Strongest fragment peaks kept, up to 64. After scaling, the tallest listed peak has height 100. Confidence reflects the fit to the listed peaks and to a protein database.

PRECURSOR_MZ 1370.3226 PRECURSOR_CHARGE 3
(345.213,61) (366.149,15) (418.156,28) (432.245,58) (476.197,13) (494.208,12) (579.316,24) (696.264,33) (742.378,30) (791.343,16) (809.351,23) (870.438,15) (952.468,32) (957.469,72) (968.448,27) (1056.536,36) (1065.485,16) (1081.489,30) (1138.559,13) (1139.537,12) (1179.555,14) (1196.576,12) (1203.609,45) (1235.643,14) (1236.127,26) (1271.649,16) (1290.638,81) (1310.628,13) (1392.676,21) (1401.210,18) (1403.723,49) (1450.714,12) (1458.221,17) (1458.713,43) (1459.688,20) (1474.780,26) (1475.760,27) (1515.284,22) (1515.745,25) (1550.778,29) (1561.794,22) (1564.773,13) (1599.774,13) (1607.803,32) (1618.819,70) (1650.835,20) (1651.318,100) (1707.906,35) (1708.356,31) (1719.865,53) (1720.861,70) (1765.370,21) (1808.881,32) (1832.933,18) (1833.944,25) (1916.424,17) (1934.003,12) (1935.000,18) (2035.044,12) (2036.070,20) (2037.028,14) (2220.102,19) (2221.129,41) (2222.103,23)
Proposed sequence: FMSQSDISNAIDQMAHIGQTTLTGSALSFVSQYFSPTK
Assignment confidence: confident, 99%
Modified residues: none
Calculated mass: 4107.9558 Da
Explained intensity: 56%
Species: Homo sapiens
Residues whose order the peaks leave open: F1-S3, S5-D6, S8-I11, D12-A15, H16-I17, G18-Q19, S25-A26, P36-K38
Assignments: 345.213 [y3] | 366.149 [b3] | 418.156 [internal SQSD] | 432.245 [y4] | 476.197 [b4-H2O] | 494.208 [b4] | 579.316 [y5] | 696.264 [b6] | 742.378 [y6] | 791.343 [b7-H2O] | 809.351 [b7] | 870.438 [y7] | 957.469 [y8] | 1056.536 [y9] | 1203.609 [y10] | 1235.643 [y23++] | 1290.638 [y11] | 1403.723 [y12] | 1458.221 [y27++] | 1458.713 [y27++ 13C] | 1561.794 [y14] | 1618.819 [y15] | 1650.835 [y31++] | 1719.865 [y16] | 1720.861 [y16 13C] | 1832.933 [y17] | 1833.944 [y17 13C] | 1934.003 [y18] | 1935.000 [y18 13C] | 2035.044 [y19] | 2220.102 [y21]

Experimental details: The biological material was derived from Homo sapiens. Enzymatic digestion was performed using trypsin. Dissociation method: HCD.